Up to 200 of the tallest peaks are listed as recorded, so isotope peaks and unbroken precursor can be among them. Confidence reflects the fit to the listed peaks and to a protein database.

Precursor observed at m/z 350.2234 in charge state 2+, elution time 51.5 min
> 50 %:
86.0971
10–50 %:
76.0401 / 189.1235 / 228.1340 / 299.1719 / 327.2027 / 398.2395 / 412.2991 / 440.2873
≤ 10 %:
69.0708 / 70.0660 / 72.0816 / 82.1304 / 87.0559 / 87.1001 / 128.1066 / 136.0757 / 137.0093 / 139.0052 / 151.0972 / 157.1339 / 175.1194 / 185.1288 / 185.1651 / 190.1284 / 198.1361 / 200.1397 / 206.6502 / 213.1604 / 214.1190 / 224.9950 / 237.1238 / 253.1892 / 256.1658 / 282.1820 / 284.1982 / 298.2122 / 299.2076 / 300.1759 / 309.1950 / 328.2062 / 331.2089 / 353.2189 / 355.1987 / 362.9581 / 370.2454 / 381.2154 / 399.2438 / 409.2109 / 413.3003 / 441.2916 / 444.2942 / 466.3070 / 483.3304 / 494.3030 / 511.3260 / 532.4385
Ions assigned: imm. V at 72.0816, y1 at 76.0401, imm. L/I at 86.0971, imm. N at 87.0559, imm. L/I M+1 at 87.1001, int(IA-CO) at 157.1339, int(IA) at 185.1288, a2 at 185.1651, y2 at 189.1235, y2 M+1 at 190.1284, int(NI-CO) at 200.1397, b2 at 213.1604, int(VN) at 214.1190, int(NI) at 228.1340, int(IAL) at 298.2122, int(NIA) at 299.1719, a3 at 299.2076, int(NIA) M+1 at 300.1759, b3-H2O at 309.1950, b3 at 327.2027, b3 M+1 at 328.2062, int(VNIA) at 398.2395, int(VNIA) M+1 at 399.2438, b4 at 440.2873, b4 M+1 at 441.2916, a5 at 483.3304, b5-NH3 at 494.3030, b5 at 511.3260
Leading candidate: IVNIALG - 98%
Modifications: none | Backbone bonds with an ion: 5 of 6 | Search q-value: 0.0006 | Neutral mass: 698.432 Da | Order not shown by the fragments: I1-V2

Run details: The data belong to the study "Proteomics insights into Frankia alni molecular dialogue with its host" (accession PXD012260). Sample organism: Frankia alni ACN14a. Sample conditions: strain: ACN14a. The digesting enzyme was trypsin. The mass spectrometer used for acquisition was Q Exactive.